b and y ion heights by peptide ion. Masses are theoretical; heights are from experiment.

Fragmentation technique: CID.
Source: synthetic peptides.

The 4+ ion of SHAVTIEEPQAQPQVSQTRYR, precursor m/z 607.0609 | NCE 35
175.119 4 y(1)
198.106 2 b(4)^2
199.115 5 y(4)^3
225.098 5 b(2)
270.812 2 y(6)^3
296.135 17 b(3)
298.169 20 y(4)^2
305.171 5 b(6)^2
338.182 9 y(2)
346.521 6 y(8)^3
362.198 4 y(5)^2
369.693 38 b(7)^2
378.872 12 y(9)^3
395.204 18 b(4)
421.558 11 y(10)^3
434.214 43 b(8)^2
445.237 4 y(11)^3
455.249 4 y(7)^2
482.740 15 b(9)^2
494.283 21 y(3)
496.251 24 b(5)
520.274 999 y(13)^3
546.770 35 b(10)^2
563.289 65 y(14)^3
567.804 128 y(9)^2
582.288 46 b(11)^2
595.331 63 y(4)
631.834 69 y(10)^2
643.997 9 y(16)^3
646.318 21 b(12)^2
667.352 89 y(11)^2
677.680 35 y(17)^3
694.844 3 b(13)^2
710.703 10 y(18)^3
723.390 5 y(5)
731.381 40 y(12)^2
738.378 67 b(7)
751.042 17 b(20)^3
779.908 373 y(13)^2
780.068 373 y(20)^3
810.422 9 y(6)
844.429 78 y(14)^2
867.421 223 b(8)
908.950 3 y(15)^2
909.490 8 y(7)
915.953 32 b(17)^2
964.473 1 b(9)
965.492 3 y(16)^2
966.477 1 b(18)^2
1037.549 1 y(8)
1044.527 7 b(19)^2
1065.551 2 y(18)^2
1126.059 1 b(20)^2
1163.569 1 b(11)
1291.628 2 b(12)

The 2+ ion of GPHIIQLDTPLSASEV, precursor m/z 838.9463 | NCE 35
247.129 6 y(2)
292.140 12 b(3)
334.161 58 y(3)
405.198 94 y(4)
405.224 94 b(4)
437.743 3 b(8)^2
488.267 5 b(9)^2
492.230 106 y(5)
518.309 146 b(5)
536.793 11 b(10)^2
593.335 28 b(11)^2
605.314 26 y(6)
636.851 61 b(12)^2
646.367 173 b(6)
672.370 259 b(13)^2
702.367 760 y(7)
715.886 326 b(14)^2
759.451 264 b(7)
761.909 23 y(14)^2
780.407 999 b(15)^2
803.415 360 y(8)
810.436 39 y(15)^2
874.478 414 b(8)
918.441 86 y(9)
975.526 917 b(9)
1031.526 146 y(10)
1072.579 44 b(10)
1159.584 179 y(11)
1185.663 643 b(11)
1272.668 342 y(12)
1272.695 342 b(12)
1343.732 403 b(13)
1385.752 9 y(13)
1430.764 126 b(14)
1522.811 2 y(14)
1559.806 2 b(15)

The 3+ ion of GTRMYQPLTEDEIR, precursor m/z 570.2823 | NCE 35
175.119 21 y(1)
209.126 1 y(3)^2
266.640 1 y(4)^2
288.203 104 y(2)
305.144 16 b(5)^2
315.178 7 b(3)
331.161 33 y(5)^2
369.174 339 b(6)^2
381.685 147 y(6)^2
417.700 181 b(7)^2
438.227 9 y(7)^2
446.218 18 b(4)
486.753 697 y(8)^2
524.766 299 b(9)^2
532.273 189 y(4)
589.287 79 b(10)^2
609.281 53 b(5)
632.314 8 y(10)^2
646.801 29 b(11)^2
661.315 284 y(5)
697.835 15 y(11)^2
711.322 71 b(12)^2
737.340 707 b(6)
762.363 999 y(6)
767.864 72 b(13)^2
775.885 16 y(12)^2
826.409 1 y(13)^2
834.393 2 b(7)
875.447 39 y(7)
947.477 70 b(8)
972.500 321 y(8)
1048.524 3 b(9)
1100.558 2 y(9)
1177.567 1 b(10)
1263.622 1 y(10)

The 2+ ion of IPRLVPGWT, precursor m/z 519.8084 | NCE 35
211.144 1 b(2)
290.202 1 b(5)^2
306.145 11 y(2)
338.729 1 b(6)^2
363.166 1 y(3)
367.240 3 b(7)^2
367.245 3 b(3)
460.219 999 y(4)
460.279 999 b(8)^2
463.266 8 y(8)^2
480.329 4 b(4)
559.287 3 y(5)
579.398 339 b(5)
672.372 1 y(6)
676.450 4 b(6)
733.472 22 b(7)
828.473 2 y(7)
919.551 34 b(8)
925.525 2 y(8)

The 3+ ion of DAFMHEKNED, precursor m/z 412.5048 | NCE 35
134.045 5 y(1)
187.071 70 b(2)
253.116 1 y(4)^2
263.087 1 y(2)
301.623 1 b(5)^2
317.638 10 y(5)^2
334.140 12 b(3)
366.145 2 b(6)^2
377.130 11 y(3)
386.167 30 y(6)^2
430.192 2 b(7)^2
451.687 252 y(7)^2
465.180 2 b(4)
505.225 5 y(4)
525.221 999 y(8)^2
551.735 8 b(9)^2
560.740 29 y(9)^2
602.239 1 b(5)
634.268 8 y(5)
731.282 1 b(6)
771.327 3 y(6)
859.377 1 b(7)
973.420 1 b(8)

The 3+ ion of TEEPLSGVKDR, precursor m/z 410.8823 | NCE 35
175.119 18 y(1)
209.624 1 y(3)^2
231.098 289 b(2)
259.158 2 y(4)^2
287.669 6 y(5)^2
290.146 2 y(2)
331.185 12 y(6)^2
360.140 64 b(3)
387.727 6 y(7)^2
418.241 5 y(3)
436.253 342 y(8)^2
457.193 1 b(4)
471.251 2 b(9)^2
500.775 999 y(9)^2
528.764 14 b(10)^2
565.296 120 y(10)^2
570.277 5 b(5)
574.331 5 y(5)
657.309 2 b(6)
661.363 8 y(6)
714.330 2 b(7)
774.447 1 y(7)
813.399 1 b(8)

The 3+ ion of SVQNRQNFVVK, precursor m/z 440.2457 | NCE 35
147.113 7 y(1)
173.128 1 y(3)^2
187.108 69 b(2)
246.181 4 y(2)
293.159 6 b(5)^2
303.684 1 y(5)^2
315.166 9 b(3)
345.250 10 y(3)
357.188 6 b(6)^2
367.713 2 y(6)^2
414.210 7 b(7)^2
429.209 26 b(4)
445.764 2 y(7)^2
487.744 8 b(8)^2
492.318 12 y(4)
502.785 76 y(8)^2
537.278 9 b(9)^2
566.815 999 y(9)^2
585.310 3 b(5)
586.812 15 b(10)^2
606.361 8 y(5)
616.349 10 y(10)^2
713.369 1 b(6)
734.420 6 y(6)
827.412 1 b(7)
974.480 1 b(8)
1004.564 1 y(8)
1073.549 1 b(9)

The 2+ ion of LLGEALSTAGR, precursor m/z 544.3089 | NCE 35
175.119 25 y(1)
227.175 224 b(2)
232.140 32 y(2)
246.132 5 y(5)^2
284.197 54 b(3)
303.178 63 y(3)
338.193 7 y(7)^2
402.714 9 y(8)^2
404.225 156 y(4)
413.239 127 b(4)
431.225 651 y(9)^2
484.277 212 b(5)
487.767 118 y(10)^2
491.257 513 y(5)
597.361 203 b(6)
604.341 549 y(6)
675.378 328 y(7)
684.393 68 b(7)
785.440 25 b(8)
804.421 77 y(8)
856.477 29 b(9)
861.442 999 y(9)
913.499 11 b(10)
974.527 19 y(10)

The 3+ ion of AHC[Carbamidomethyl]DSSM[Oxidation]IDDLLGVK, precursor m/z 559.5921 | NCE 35
185.071 7 b(3)^2
209.103 7 b(2)
246.181 27 y(2)
286.100 10 b(5)^2
303.203 240 y(3)
329.616 16 b(6)^2
369.134 12 b(3)
380.216 83 y(7)^2
403.134 427 b(7)^2
416.287 109 y(4)
436.758 332 y(8)^2
459.676 575 b(8)^2
484.161 56 b(4)
510.276 448 y(9)^2
517.189 389 b(9)^2
529.371 80 y(5)
553.792 160 y(10)^2
571.193 65 b(5)
574.703 73 b(10)^2
597.308 18 y(11)^2
631.245 196 b(11)^2
644.398 286 y(6)
654.821 6 y(12)^2
658.225 169 b(6)
687.787 354 b(12)^2
716.298 148 b(13)^2
734.837 23 y(13)^2
759.425 999 y(7)
765.832 582 b(14)^2
803.366 2 y(14)^2
805.260 434 b(7)
872.509 653 y(8)
918.344 25 b(8)
1019.544 15 y(9)
1033.371 3 b(9)
1106.576 1 y(10)
1148.398 10 b(10)
1261.482 7 b(11)
1374.566 1 b(12)

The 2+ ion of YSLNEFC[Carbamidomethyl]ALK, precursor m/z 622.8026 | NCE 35
251.103 218 b(2)
260.197 70 y(2)
331.234 115 y(3)
364.187 22 b(3)
384.191 2 y(6)^2
441.213 15 y(7)^2
478.230 104 b(4)
491.265 330 y(4)
497.755 432 y(8)^2
541.271 44 y(9)^2
607.272 147 b(5)
638.333 697 y(5)
754.341 57 b(6)
767.376 445 y(6)
881.419 999 y(7)
914.371 32 b(7)
985.408 35 b(8)
994.503 792 y(8)
1081.535 345 y(9)
1098.492 275 b(9)